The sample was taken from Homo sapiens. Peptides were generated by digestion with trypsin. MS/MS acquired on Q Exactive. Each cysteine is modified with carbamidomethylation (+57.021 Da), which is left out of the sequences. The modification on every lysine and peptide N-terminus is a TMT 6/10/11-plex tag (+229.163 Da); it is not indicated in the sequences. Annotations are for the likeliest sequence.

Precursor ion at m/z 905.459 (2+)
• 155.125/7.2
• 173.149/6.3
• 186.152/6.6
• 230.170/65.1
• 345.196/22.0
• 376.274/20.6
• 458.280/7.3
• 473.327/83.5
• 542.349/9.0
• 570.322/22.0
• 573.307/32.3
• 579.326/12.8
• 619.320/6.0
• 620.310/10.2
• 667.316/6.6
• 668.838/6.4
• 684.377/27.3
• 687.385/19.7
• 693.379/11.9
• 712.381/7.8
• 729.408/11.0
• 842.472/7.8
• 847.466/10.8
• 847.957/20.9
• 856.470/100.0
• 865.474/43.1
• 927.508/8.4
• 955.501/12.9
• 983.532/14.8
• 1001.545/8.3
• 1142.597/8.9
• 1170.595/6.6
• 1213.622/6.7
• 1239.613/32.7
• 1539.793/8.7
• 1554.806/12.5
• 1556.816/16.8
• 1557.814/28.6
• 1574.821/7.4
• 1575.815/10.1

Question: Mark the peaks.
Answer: 376.274 y(1) +K; 473.327 y(2) +P; 345.196 b(1) +D; 458.280 b(2) +L; 573.307 b(3) +D; 729.408 b(4) +R; 955.501 b(6) +PE; 1170.595 b(8) +SQ; 542.349 y(3)-H3PO4; 983.532 y(7)-H3PO4; 570.322 y(8)-H3PO4++; 684.377 y(10)-H3PO4++; 712.381 b(4)-NH3; 1239.613 b(9)-H3PO4; 620.310 b(9)-H3PO4++; 668.838 b(10)-H3PO4++; 927.508 a(6); 1142.597 a(8); 856.470 precursor-H3PO4++; 230.170 intact tag

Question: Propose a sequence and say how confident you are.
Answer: DLDRPESQS(+79.97)PK (prob. 0.99)

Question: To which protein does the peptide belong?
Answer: General transcription factor 3C polypeptide 2 (GTF3C2, Q8WUA4), residues 159 to 169.

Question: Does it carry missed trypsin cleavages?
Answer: None present.

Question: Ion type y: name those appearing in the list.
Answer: y1 and y2.